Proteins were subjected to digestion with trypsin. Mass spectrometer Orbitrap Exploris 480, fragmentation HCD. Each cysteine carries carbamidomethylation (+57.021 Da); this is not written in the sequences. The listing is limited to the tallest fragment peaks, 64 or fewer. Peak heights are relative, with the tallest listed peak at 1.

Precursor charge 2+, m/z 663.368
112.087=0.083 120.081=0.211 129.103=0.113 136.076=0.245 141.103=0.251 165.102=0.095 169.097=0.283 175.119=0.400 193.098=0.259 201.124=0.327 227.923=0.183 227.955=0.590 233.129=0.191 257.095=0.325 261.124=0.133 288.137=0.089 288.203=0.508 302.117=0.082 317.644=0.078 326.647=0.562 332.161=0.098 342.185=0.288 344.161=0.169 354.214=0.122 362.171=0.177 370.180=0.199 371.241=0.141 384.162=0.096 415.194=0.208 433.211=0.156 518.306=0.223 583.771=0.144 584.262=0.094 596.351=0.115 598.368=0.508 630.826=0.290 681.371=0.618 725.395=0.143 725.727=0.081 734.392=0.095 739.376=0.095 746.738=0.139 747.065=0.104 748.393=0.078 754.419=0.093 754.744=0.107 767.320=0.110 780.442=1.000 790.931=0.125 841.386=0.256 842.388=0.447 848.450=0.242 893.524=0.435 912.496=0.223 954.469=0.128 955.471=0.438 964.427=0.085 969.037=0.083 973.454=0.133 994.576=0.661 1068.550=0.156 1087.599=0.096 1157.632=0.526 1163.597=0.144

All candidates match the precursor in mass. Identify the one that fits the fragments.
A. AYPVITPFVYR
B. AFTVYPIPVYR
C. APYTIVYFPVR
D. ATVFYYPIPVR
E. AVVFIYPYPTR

Answer: C

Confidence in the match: almost certain
Ion assignments: 780.442 [y6]; 994.576 [y8]; 681.371 [y5]; 1157.632 [y9]; 893.524 [y7]; 175.119 [y1]; 169.097 [b2]; 141.103 [a2]; 136.076 [Y immonium]; 518.306 [y4]; 120.081 [F immonium]; 415.194 [b4-H2O]; 362.171 [int PYT]; 344.161 [int PYT-H2O]; 433.211 [b4]; 371.241 [y3]; 354.214 [y3-NH3]; 332.161 [b3]; 112.087 [R-NH3 immonium]